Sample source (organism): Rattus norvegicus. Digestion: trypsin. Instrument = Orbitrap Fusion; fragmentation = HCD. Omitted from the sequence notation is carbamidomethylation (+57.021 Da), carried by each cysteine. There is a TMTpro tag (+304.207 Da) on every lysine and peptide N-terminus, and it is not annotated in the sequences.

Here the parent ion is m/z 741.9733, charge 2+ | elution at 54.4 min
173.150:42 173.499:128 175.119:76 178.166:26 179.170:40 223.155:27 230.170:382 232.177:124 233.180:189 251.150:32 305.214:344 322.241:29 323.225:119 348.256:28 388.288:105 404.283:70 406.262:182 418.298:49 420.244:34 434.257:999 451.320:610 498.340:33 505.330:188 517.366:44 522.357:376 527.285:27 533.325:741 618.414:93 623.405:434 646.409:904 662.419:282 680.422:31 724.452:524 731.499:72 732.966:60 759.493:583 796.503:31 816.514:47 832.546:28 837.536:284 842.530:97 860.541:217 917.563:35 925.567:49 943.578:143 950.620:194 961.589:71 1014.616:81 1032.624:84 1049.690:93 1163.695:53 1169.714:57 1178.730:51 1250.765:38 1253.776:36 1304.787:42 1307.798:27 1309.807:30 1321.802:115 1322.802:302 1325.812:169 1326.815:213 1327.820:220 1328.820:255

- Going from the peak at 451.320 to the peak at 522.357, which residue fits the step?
  Observed difference: 71.037. Matching residue: alanine (A). Residue mass: 71.037.

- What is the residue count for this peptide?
  It has 8 residues.

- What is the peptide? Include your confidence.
  EVLLTTAK
Chance of being right: 99%

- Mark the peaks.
  305.214 tag ion; 406.262 a1; 434.257 b1; 451.320 y1; 505.330 a2; 522.357 y2; 533.325 b2; 618.414 a3; 623.405 y3; 646.409 b3; 724.452 y4; 731.499 a4; 732.966 p-H2O 2+; 759.493 b4; 832.546 a5; 837.536 y5; 842.530 b5-H2O; 860.541 b5; 943.578 b6-H2O; 950.620 y6; 961.589 b6; 1014.616 b7-H2O; 1032.624 b7; 1049.690 y7

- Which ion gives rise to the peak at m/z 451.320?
  The ion at m/z 451.320 is y1, corresponding to the last residue (K), charge 1+.

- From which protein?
  Diacylglycerol kinase zeta (Dgkz, O08560), residues 587 to 594.